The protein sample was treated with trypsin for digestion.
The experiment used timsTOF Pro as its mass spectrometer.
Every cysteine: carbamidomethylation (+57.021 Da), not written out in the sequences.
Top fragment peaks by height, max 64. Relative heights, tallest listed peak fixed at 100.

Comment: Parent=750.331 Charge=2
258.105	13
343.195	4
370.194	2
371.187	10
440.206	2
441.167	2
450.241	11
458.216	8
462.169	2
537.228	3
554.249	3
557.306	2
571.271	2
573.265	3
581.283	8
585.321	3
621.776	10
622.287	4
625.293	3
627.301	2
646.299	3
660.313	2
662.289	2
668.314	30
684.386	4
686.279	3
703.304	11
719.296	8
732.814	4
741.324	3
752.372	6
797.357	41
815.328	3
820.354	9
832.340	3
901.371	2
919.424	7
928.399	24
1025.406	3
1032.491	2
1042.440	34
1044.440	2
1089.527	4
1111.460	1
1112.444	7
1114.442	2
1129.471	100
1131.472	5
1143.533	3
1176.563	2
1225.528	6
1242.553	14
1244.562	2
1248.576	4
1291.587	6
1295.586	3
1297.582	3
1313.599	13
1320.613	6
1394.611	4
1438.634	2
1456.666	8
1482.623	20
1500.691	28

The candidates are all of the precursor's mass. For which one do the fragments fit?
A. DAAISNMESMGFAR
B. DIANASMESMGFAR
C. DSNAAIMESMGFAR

A, DAAISNMESMGFAR. In terms of matched b and y ions, the counts are 15 for A, 7 for B and 8 for C.

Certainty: almost certain, 99%
Labelled peaks: 258.105: b3 | 343.195: a4 | 371.187: b4 | 440.206: b5-H2O | 450.241: y4 | 458.216: b5 | 554.249: b6-H2O | 581.283: y5 | 621.776: y11++ | 668.314: y6 | 686.279: b7-NH3 | 703.304: b7 | 741.324: precursor-H2O++ | 797.357: y7 | 815.328: b8-NH3 | 832.340: b8 | 901.371: b9-H2O | 928.399: y8 | 1025.406: y9-NH3 | 1042.440: y9 | 1111.460: y10-H2O | 1112.444: y10-NH3 | 1129.471: y10 | 1225.528: y11-NH3 | 1242.553: y11 | 1295.586: y12-H2O | 1313.599: y12